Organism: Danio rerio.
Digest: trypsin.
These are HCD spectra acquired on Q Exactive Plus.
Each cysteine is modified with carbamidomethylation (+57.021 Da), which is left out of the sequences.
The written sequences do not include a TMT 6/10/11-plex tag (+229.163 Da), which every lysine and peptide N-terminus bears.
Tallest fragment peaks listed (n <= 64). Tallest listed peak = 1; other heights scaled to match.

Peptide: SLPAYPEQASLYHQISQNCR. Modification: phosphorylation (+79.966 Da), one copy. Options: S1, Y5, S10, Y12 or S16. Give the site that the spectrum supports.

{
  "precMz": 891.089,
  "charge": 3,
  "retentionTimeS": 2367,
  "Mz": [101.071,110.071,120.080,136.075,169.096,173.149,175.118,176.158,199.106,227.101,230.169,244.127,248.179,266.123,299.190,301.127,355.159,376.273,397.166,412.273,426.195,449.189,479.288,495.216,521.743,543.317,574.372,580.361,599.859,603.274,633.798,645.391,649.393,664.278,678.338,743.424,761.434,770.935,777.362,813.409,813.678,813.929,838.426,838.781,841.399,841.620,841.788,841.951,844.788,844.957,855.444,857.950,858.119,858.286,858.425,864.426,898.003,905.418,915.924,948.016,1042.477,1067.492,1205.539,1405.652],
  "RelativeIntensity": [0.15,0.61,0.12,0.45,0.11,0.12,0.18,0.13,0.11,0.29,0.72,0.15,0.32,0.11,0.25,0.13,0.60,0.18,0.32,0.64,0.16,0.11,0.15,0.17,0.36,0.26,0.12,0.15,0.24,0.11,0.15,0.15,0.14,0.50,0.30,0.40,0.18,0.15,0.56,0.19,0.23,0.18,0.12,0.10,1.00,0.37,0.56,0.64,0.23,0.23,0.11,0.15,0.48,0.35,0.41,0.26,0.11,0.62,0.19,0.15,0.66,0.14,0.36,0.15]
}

The site that agrees with b1 at 397.166 and b4 at 678.338 is S1 and not Y5. Ion evidence (b1 at 397.166, b4 at 678.338 and b5 at 841.399) fits S1, not S10. The assignment to S1 agrees with b1 at 397.166, b5 at 841.399 and y9 at 1205.539, while the assignment to Y12 does not. The modification is on S1: S[Phospho]LPAYPEQASLYHQISQNCR.

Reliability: very strong, 99%
Explained peaks:
841.399,b5
230.169,cleaved tag
1042.477,y8
412.273,b2-98
905.418,y7
110.071,immonium H
355.159,internal PEQ
777.362,y6
664.278,y5
136.075,immonium Y
858.425,prec-98^3
743.424,b5-98
1205.539,y9
521.743,y8^2
397.166,b1
678.338,b4
227.101,internal PE
813.409,a5
915.924,y15^2
175.118,y1
426.195,internal PEQA
101.071,immonium Q
1405.652,y11
580.361,b4-98
1067.492,b7
301.127,internal YH
199.106,internal PE-28
169.096,internal PA
449.189,y3
266.123,internal HQ
603.274,y9^2